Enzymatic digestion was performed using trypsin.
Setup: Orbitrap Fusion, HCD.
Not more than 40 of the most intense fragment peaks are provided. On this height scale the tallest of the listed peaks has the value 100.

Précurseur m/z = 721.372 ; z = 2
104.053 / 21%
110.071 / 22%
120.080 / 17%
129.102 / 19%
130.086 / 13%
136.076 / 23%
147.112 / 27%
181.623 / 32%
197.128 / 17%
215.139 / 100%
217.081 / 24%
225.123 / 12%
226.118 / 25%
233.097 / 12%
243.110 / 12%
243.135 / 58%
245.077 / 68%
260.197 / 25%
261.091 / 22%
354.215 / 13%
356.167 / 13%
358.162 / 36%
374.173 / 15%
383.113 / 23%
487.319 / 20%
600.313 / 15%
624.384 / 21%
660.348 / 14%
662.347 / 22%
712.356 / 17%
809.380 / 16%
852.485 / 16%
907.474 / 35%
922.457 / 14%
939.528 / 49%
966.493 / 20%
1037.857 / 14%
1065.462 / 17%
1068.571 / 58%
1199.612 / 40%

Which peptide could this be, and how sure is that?
ELMESDLHQVIK (prob. 0.99)

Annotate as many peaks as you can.
104.053 [immonium M], 110.071 [immonium H], 129.102 [y1-H2O], 130.086 [y1-NH3], 147.112 [y1], 215.139 [a2], 217.081 [internal ES], 225.123 [b2-H2O], 233.097 [internal ME-CO], 243.135 [b2], 260.197 [y2], 261.091 [internal ME], 356.167 [b3-H2O], 374.173 [b3], 600.313 [y10^2+], 624.384 [y5], 939.528 [y8], 1065.462 [b9-H2O], 1068.571 [y9], 1199.612 [y10]

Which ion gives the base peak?
That peak, m/z 215.139, is a2: the first 2 residues (EL), charge 1+, minus CO.

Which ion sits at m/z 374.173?
m/z 374.173 = b3; the first 3 residues (ELM), charge 1+.